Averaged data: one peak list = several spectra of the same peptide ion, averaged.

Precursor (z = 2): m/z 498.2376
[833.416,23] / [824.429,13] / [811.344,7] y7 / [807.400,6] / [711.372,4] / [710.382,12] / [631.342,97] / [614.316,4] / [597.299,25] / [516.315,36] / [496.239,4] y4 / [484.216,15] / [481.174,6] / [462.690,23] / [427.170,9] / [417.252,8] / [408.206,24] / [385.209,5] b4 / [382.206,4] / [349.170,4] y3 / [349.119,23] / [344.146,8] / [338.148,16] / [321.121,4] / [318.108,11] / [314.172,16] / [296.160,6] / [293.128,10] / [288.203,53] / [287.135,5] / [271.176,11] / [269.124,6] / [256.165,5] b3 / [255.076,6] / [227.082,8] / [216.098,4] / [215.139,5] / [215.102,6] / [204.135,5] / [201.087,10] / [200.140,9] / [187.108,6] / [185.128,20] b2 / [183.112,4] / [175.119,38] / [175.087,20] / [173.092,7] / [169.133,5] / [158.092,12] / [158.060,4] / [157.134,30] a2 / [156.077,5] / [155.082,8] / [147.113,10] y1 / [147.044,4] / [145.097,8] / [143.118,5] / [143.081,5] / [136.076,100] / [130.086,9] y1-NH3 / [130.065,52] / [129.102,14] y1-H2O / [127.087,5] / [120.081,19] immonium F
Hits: {"ALAEDFSDK": 0.90}
Mods: none | Elemental formula: C43H66N10O17 | Matched intensity: 13% | Bonds covered: 6 of 8 | Protein: Glutamine--fructose-6-phosphate aminotransferase [isomerizing] (glmS, P17169) | Species: Escherichia coli | Order not fixed by the main ion series: A1-L2, S7-D8

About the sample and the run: The sample analysed here came from Escherichia coli. Fragmented by HCD.